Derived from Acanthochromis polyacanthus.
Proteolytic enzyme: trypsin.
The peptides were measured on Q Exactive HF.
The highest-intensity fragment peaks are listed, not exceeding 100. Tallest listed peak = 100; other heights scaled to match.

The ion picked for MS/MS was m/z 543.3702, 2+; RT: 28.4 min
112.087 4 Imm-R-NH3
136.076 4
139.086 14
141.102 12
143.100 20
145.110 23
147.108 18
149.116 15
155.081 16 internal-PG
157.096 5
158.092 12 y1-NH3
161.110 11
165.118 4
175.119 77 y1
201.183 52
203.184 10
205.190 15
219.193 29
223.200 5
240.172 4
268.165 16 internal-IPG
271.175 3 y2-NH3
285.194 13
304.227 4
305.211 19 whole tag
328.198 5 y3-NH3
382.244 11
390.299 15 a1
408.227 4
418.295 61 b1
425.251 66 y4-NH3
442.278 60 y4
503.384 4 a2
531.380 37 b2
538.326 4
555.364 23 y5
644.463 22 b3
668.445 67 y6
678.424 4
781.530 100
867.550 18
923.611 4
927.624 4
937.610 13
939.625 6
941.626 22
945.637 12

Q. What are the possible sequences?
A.
1) (itraq8)-ILIPGIR (confidence 0.85)
2) something unlisted (confidence 0.15)

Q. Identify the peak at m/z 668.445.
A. The annotation at m/z 668.445 is y6, which stands for the last 6 residues (LIPGIR), charge 1+.

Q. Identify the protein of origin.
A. Carnosine dipeptidase 1 (A0A3Q1G7V7), residues 273 to 279 (shared; other genes: 3).

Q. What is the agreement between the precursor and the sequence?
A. By calculation the m/z is 543.3710, which means an error of -1.5 ppm.